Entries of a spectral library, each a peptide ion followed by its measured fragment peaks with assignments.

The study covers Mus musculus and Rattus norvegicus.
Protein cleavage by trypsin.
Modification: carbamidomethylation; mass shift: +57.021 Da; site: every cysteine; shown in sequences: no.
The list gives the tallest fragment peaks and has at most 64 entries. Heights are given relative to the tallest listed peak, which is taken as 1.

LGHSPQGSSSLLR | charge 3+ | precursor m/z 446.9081
(102.055, 0.050);
(110.071, 0.142) "immonium H";
(120.081, 0.148);
(129.066, 0.059);
(129.102, 0.123);
(130.086, 0.045);
(136.076, 0.084);
(147.077, 0.041);
(147.112, 0.048);
(149.023, 0.156);
(149.045, 0.097);
(157.061, 0.038);
(158.092, 0.041) "y1-NH3";
(167.055, 0.105);
(169.053, 0.047);
(172.073, 0.034);
(173.129, 0.059);
(175.119, 0.263) "y1";
(195.087, 0.108);
(201.123, 0.047);
(212.195, 0.038);
(223.063, 0.053);
(225.042, 0.046);
(225.099, 0.069);
(226.120, 0.038);
(232.633, 0.037);
(255.146, 0.200);
(264.109, 0.038) "internal-GHS-H2O";
(271.174, 0.064) "y2-NH3";
(282.119, 0.080) "internal-GHS";
(288.151, 0.079);
(288.202, 0.184) "y2";
(303.176, 0.096);
(308.172, 0.075) "b3";
(316.660, 0.047);
(326.987, 0.039);
(341.017, 0.046);
(343.016, 0.185);
(344.995, 0.057);
(350.183, 0.035);
(351.176, 0.072);
(359.028, 0.299);
(361.026, 1.000);
(389.668, 0.056);
(395.204, 0.170) "b4";
(396.200, 0.051);
(401.287, 0.214) "y3";
(418.200, 0.043);
(429.087, 0.053);
(431.086, 0.047);
(488.319, 0.418) "y4";
(506.231, 0.061);
(509.282, 0.054);
(557.336, 0.034) "y5-H2O";
(575.350, 0.438) "y5";
(626.361, 0.045);
(645.368, 0.037);
(646.344, 0.034);
(662.386, 0.156) "y6";
(683.384, 0.043);
(701.385, 0.058);
(719.405, 0.397) "y7";
(746.341, 0.053);
(830.444, 0.053) "y8-NH3"
Posterior probability: 0.99

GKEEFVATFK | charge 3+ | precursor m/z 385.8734
(100.076, 0.029);
(102.055, 0.068) "immonium E";
(120.081, 1.000) "immonium F";
(129.102, 0.523) "y1-H2O";
(130.086, 0.188) "y1-NH3";
(145.097, 0.041) "internal-AT-CO";
(147.113, 0.434) "y1";
(150.988, 0.036);
(157.133, 0.051);
(169.096, 0.032) "b2-NH3";
(173.092, 0.060) "internal-AT";
(175.119, 0.139);
(185.129, 0.037);
(186.124, 0.157) "b2";
(192.015, 0.084);
(192.998, 0.034);
(195.112, 0.028);
(219.149, 0.032);
(221.129, 0.149) "internal-TF-CO";
(231.149, 0.060);
(249.122, 0.052) "internal-TF";
(250.628, 0.031);
(259.093, 0.054) "internal-EE";
(264.136, 0.036);
(271.145, 0.034);
(273.140, 0.050);
(273.633, 0.040);
(274.156, 0.049);
(274.187, 0.044);
(276.171, 0.080) "y2-H2O";
(282.144, 0.190);
(288.170, 0.030);
(294.181, 0.475) "y2";
(297.156, 0.115) "b3-H2O";
(300.164, 0.042);
(300.659, 0.029);
(302.151, 0.086);
(309.169, 0.087);
(315.168, 0.078) "b3";
(316.166, 0.047);
(323.168, 0.039);
(331.679, 0.124);
(333.192, 0.048);
(336.678, 0.048);
(388.149, 0.042) "internal-EEF-H2O";
(395.230, 0.255) "y3";
(405.214, 0.068);
(406.161, 0.088) "internal-EEF";
(426.199, 0.065) "b4-H2O";
(444.214, 0.171) "b4";
(448.255, 0.244) "y4-H2O";
(462.234, 0.042);
(466.266, 0.676) "y4";
(534.254, 0.030) "internal-KEEF";
(562.252, 0.073);
(563.283, 0.085) "a5";
(565.334, 0.106) "y5";
(573.269, 0.139) "b5-H2O";
(574.261, 0.038);
(575.287, 0.031);
(586.394, 0.042);
(591.277, 0.232) "b5";
(672.344, 0.035);
(674.403, 0.031)
Posterior probability: 0.99

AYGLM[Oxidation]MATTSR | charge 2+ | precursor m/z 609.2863
(120.081, 0.090);
(129.102, 0.094);
(136.076, 1.000) "immonium Y";
(141.293, 0.062);
(143.118, 0.127) "internal-GL-CO";
(147.111, 0.053);
(171.113, 0.081) "internal-GL";
(175.118, 0.238) "y1";
(175.134, 0.059);
(187.108, 0.440);
(201.123, 0.091);
(203.085, 0.080) "internal-MA";
(207.113, 0.994) "a2";
(209.395, 0.049);
(209.418, 0.050);
(210.025, 0.108);
(212.559, 0.099);
(221.092, 0.068) "internal-YG";
(235.107, 0.337) "b2";
(256.808, 0.046);
(262.150, 0.068) "y2";
(292.129, 0.708) "b3";
(318.147, 0.168) "internal-GLM[Oxidation]";
(363.198, 0.103) "y3";
(377.217, 0.148);
(399.918, 0.069);
(407.183, 0.161) "y7++";
(416.735, 0.059);
(437.248, 0.070);
(446.225, 0.069);
(460.237, 0.078);
(464.246, 0.363) "y4";
(481.211, 0.080) "internal-YGLM[Oxidation]";
(535.282, 0.544) "y5";
(546.766, 0.057);
(664.372, 0.076);
(666.321, 0.926) "y6";
(722.342, 0.089);
(749.364, 0.588) "y7-CH4SO";
(794.371, 0.065);
(813.355, 0.587) "y7";
(828.454, 0.077);
(832.458, 0.082);
(842.596, 0.063);
(862.445, 0.121) "y8-CH4SO";
(863.459, 0.062);
(919.280, 0.086);
(919.469, 0.725) "y9-CH4SO";
(926.433, 0.067) "y8";
(948.460, 0.075);
(983.464, 0.410) "y9";
(1208.524, 0.058)
Posterior probability: 0.98